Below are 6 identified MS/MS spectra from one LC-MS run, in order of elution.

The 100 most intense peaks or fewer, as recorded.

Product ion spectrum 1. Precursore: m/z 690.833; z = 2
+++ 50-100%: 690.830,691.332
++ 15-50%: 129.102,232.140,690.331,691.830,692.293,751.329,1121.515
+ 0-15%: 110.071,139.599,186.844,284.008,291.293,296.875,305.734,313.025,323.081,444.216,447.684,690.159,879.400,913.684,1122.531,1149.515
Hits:
- KMLEQGYSPN[+0.9840]GR, probability 0.90
Order not fixed by the main ion series: K1-M2, L3-E4, G6-S8, P9-N10, G11-R12
Fragment ions:
m/z 232.140: y_2
m/z 444.216: y_4
m/z 690.830: parent^2
m/z 691.332: parent^2 13C
m/z 691.830: parent^2 13C2
m/z 751.329: y_7
m/z 879.400: y_8
m/z 1121.515: y_10
m/z 1149.515: b_10

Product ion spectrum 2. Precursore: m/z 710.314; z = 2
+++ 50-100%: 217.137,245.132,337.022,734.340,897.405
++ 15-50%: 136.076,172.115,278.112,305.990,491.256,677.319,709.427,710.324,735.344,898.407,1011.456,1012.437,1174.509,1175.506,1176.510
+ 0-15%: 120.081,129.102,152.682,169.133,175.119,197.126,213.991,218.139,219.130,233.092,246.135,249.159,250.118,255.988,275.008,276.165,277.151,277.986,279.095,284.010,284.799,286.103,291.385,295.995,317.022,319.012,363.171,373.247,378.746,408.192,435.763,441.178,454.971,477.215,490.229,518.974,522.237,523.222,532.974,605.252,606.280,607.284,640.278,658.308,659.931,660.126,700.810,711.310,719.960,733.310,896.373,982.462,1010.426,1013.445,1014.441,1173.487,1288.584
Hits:
- MLYN[+0.9840]YGADTNTR, probability 0.99
Order not fixed by the main ion series: T9-N10
Fragment ions:
m/z 136.076: imm Y
m/z 175.119: y_1
m/z 217.137: a_2
m/z 218.139: a_2 13C
m/z 245.132: b_2
m/z 246.135: b_2 13C
m/z 276.165: y_2
m/z 279.095: int YN[+0.9840]
m/z 408.192: b_3
m/z 491.256: y_4
m/z 523.222: b_4
m/z 606.280: y_5
m/z 607.284: y_5 13C
m/z 677.319: y_6
m/z 734.340: y_7
m/z 735.344: y_7 13C
m/z 897.405: y_8
m/z 898.407: y_8 13C
m/z 1012.437: y_9
m/z 1013.445: y_9 13C
m/z 1014.441: y_9 13C2
m/z 1175.506: y_10
m/z 1176.510: y_10 13C
m/z 1288.584: y_11

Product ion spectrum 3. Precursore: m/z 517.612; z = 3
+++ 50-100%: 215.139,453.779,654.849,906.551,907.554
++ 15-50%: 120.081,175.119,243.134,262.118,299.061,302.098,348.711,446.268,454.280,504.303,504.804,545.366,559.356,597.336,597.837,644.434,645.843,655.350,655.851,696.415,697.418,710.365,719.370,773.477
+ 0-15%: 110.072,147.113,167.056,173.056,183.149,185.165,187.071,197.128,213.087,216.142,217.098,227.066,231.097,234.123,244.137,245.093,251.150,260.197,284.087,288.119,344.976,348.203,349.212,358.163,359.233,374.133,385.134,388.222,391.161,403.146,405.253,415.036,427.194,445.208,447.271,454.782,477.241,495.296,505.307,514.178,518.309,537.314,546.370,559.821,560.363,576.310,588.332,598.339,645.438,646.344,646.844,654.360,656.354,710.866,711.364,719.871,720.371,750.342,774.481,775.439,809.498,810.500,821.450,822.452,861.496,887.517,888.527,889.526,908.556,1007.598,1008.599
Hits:
- LEDGQ[+0.9840]TPLHLSALR, probability 0.99
Order not fixed by the main ion series: G4-Q5, S11-L13
Fragment ions:
m/z 110.072: imm H
m/z 173.056: int DG
m/z 175.119: y_1
m/z 187.071: int GQ[+0.9840]
m/z 213.087: int Q[+0.9840]T-H2O
m/z 215.139: a_2
m/z 216.142: a_2 13C
m/z 231.097: int Q[+0.9840]T
m/z 243.134: b_2
m/z 244.137: b_2 13C
m/z 251.150: int LH
m/z 284.087: int EDG-H2O
m/z 288.119: int GQ[+0.9840]T
m/z 302.098: int EDG
m/z 348.203: int PLH
m/z 348.711: y_6^2
m/z 349.212: y_6^2 13C
m/z 358.163: b_3
m/z 403.146: int DGQ[+0.9840]T
m/z 405.253: y_7^2
m/z 446.268: y_4
m/z 447.271: y_4 13C
m/z 453.779: y_8^2
m/z 454.280: y_8^2 13C
m/z 454.782: y_8^2 13C2
m/z 495.296: y_9-H2O^2
m/z 504.303: y_9^2
m/z 504.804: y_9^2 13C
m/z 505.307: y_9^2 13C2
m/z 559.356: y_5
m/z 559.821: y_10-H2O^2
m/z 560.363: y_5 13C
m/z 588.332: y_11-H2O^2
m/z 597.336: y_11^2
m/z 597.837: y_11^2 13C
m/z 598.339: y_11^2 13C2
m/z 645.843: y_12-H2O^2
m/z 646.344: y_12-H2O^2 13C
m/z 646.844: y_12-H2O^2 13C2
m/z 654.849: y_12^2
m/z 655.350: y_12^2 13C
m/z 655.851: y_12^2 13C2
m/z 656.354: y_12^2 13C3
m/z 696.415: y_6
m/z 697.418: y_6 13C
m/z 710.365: y_13-H2O^2
m/z 710.866: y_13-H2O^2 13C
m/z 711.364: y_13-H2O^2 13C2
m/z 719.370: y_13^2
m/z 719.871: y_13^2 13C
m/z 720.371: y_13^2 13C2
m/z 809.498: y_7
m/z 810.500: y_7 13C
m/z 906.551: y_8
m/z 907.554: y_8 13C
m/z 908.556: y_8 13C2
m/z 1007.598: y_9
m/z 1008.599: y_9 13C

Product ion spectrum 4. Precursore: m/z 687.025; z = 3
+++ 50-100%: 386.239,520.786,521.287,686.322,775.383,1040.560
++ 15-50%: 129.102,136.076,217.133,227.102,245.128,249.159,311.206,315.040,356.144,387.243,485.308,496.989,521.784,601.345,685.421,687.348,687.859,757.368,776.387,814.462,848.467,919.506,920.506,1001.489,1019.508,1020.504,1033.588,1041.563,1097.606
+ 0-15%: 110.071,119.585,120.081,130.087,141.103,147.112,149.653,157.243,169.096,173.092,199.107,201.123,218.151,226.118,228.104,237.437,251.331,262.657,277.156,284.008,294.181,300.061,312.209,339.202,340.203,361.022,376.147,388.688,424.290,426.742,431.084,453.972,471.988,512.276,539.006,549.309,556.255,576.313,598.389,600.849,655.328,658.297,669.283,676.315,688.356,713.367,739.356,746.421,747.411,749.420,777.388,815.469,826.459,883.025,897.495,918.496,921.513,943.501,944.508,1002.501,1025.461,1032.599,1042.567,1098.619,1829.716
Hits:
- KSEETTVPFPEESIVPAAK, probability 0.99
Order not fixed by the main ion series: K1-E3, E4-T6, P8-F9, P16-A17
Fragment ions:
m/z 120.081: imm F
m/z 129.102: y_1-H2O
m/z 130.087: y_1-NH3
m/z 141.103: int PA-CO
m/z 147.112: y_1
m/z 169.096: int PA
m/z 173.092: b_3^2
m/z 199.107: b_2-NH3
m/z 201.123: y_2-NH3
m/z 217.133: int PF-CO
m/z 218.151: y_2
m/z 227.102: int PE
m/z 228.104: int PE 13C
m/z 245.128: int PF
m/z 339.202: int VPAA
m/z 340.203: int VPAA 13C
m/z 356.144: int PEE
m/z 386.239: y_4
m/z 387.243: y_4 13C
m/z 485.308: y_5
m/z 512.276: y_10-NH3^2
m/z 520.786: y_10^2
m/z 521.287: y_10^2 13C
m/z 521.784: y_10^2 13C2
m/z 598.389: y_6
m/z 655.328: int PEESIV
m/z 658.297: b_6-H2O
m/z 676.315: b_6
m/z 685.421: y_7
m/z 757.368: b_7-H2O
m/z 775.383: b_7
m/z 776.387: b_7 13C
m/z 777.388: b_7 13C2
m/z 814.462: y_8
m/z 815.469: y_8 13C
m/z 943.501: y_9
m/z 944.508: y_9 13C
m/z 1001.489: b_9-H2O
m/z 1002.501: b_9-H2O 13C
m/z 1019.508: b_9
m/z 1020.504: b_9 13C
m/z 1040.560: y_10
m/z 1041.563: y_10 13C
m/z 1042.567: y_10 13C2

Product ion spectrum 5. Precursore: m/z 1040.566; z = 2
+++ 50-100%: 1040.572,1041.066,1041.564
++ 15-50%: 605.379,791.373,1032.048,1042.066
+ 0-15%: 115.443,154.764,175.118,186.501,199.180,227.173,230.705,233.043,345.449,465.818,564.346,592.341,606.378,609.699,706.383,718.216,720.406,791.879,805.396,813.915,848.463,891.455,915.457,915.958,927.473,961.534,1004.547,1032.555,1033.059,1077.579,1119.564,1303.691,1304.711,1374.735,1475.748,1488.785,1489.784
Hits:
- ILLDHNANIDIQN[+0.9840]GFLLR, probability 0.99
Order not fixed by the main ion series: L3-H5, G14-L17
Fragment ions:
m/z 175.118: y_1
m/z 199.180: a_2
m/z 227.173: b_2
m/z 564.346: a_5
m/z 592.341: b_5
m/z 605.379: y_5
m/z 606.378: y_5 13C
m/z 706.383: b_6
m/z 720.406: y_6
m/z 848.463: y_7
m/z 891.455: b_8
m/z 927.473: y_16^2
m/z 961.534: y_8
m/z 1004.547: b_9
m/z 1032.048: parent-NH3^2
m/z 1032.555: parent-NH3^2 13C
m/z 1033.059: parent-NH3^2 13C2
m/z 1119.564: b_10
m/z 1303.691: y_11
m/z 1374.735: y_12
m/z 1475.748: b_13
m/z 1488.785: y_13
m/z 1489.784: y_13 13C

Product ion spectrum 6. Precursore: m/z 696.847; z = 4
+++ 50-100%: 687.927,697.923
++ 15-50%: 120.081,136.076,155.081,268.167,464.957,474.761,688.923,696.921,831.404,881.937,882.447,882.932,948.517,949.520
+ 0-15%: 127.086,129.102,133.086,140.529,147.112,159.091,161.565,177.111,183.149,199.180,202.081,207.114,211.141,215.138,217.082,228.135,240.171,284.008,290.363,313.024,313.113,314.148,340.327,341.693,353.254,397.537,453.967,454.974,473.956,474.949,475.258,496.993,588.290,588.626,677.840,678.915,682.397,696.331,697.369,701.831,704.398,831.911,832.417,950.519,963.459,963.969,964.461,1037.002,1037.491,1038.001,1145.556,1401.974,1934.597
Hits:
- GPLINSEFYTGWLDHWGQPHSTIK as its M+1 isotope, probability 0.90
Order not fixed by the main ion series: G1-P2, I4-E7, G11-D14, H15-Q18, P19-I23
Fragment ions:
m/z 120.081: imm F
m/z 127.086: a_2
m/z 129.102: y_1-H2O
m/z 136.076: imm Y
m/z 147.112: y_1
m/z 155.081: b_2
m/z 159.091: imm W
m/z 228.135: y_6^3
m/z 240.171: a_3
m/z 268.167: b_3
m/z 341.693: y_6^2
m/z 397.537: y_10^3
m/z 588.290: y_15^3
m/z 588.626: y_15^3 13C
m/z 682.397: y_6
m/z 831.404: y_14^2
m/z 831.911: y_14^2 13C
m/z 832.417: y_14^2 13C2
m/z 881.937: y_15^2
m/z 963.459: y_16^2
m/z 963.969: y_16^2 13C
m/z 1037.002: y_17^2

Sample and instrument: The sample was taken from Homo sapiens. For digestion, trypsin was used. Fragmentation mode: HCD.